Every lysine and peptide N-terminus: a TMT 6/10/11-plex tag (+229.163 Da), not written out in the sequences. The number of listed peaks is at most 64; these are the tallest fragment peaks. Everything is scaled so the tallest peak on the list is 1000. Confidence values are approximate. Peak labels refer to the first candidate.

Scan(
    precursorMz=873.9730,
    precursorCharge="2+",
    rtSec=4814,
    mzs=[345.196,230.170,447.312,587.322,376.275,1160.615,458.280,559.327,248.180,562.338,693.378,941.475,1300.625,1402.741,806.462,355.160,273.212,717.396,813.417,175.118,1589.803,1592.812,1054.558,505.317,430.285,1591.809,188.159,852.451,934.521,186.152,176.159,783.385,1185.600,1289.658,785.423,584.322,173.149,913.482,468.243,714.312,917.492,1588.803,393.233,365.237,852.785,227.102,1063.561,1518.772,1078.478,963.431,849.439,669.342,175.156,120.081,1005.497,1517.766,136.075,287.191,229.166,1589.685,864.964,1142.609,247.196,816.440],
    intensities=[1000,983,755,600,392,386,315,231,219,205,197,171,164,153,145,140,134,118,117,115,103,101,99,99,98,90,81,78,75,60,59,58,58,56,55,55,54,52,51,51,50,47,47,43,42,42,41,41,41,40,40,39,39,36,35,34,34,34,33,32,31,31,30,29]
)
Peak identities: y1 +K at 376.275, y2 +A at 447.312, y3 +D at 562.338, y4 +M at 693.378, y5 +L at 806.462, y6 +Q at 934.521, y7 +E at 1063.561, y8 +P at 1160.615, y9 +E at 1289.658, y10 +L at 1402.741, b1 +D at 345.196, b2 +L at 458.280, b3 +E at 587.322, b5 +PE at 813.417, b6 +Q at 941.475, b7 +L at 1054.558, b8 +M at 1185.600, b9 +D at 1300.625, y6-NH3 at 917.492, y8-H2O at 1142.609, a2 at 430.285, a3 at 559.327, a5 at 785.423, a6 at 913.482, precursor-H2O++ at 864.964, EP internal at 227.102, PEQ internal at 355.160, PEQL internal at 468.243, PEQLMD internal at 714.312, tag ion at 230.170
Proposed sequence: DLEPEQLMDAK
Confidence in the match: very high
Modified residues: only the fixed ones; Precursor error: +2.2 ppm; Matched intensity: 76%; Cleavages seen: 10 of 10; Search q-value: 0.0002; Neutral mass: 1745.931 Da; Order taken from the database: none

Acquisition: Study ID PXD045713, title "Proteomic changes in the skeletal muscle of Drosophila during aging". The sample comes from Drosophila melanogaster. Sample details: run type: fraction series; strain: w1118; material: thorax (skeletal muscle), male; mixed conditions: age 1 week and 8 weeks; fraction: 2. Enzyme used for proteolysis: trypsin. Instrument used: Orbitrap Fusion. Fragmentation used: HCD.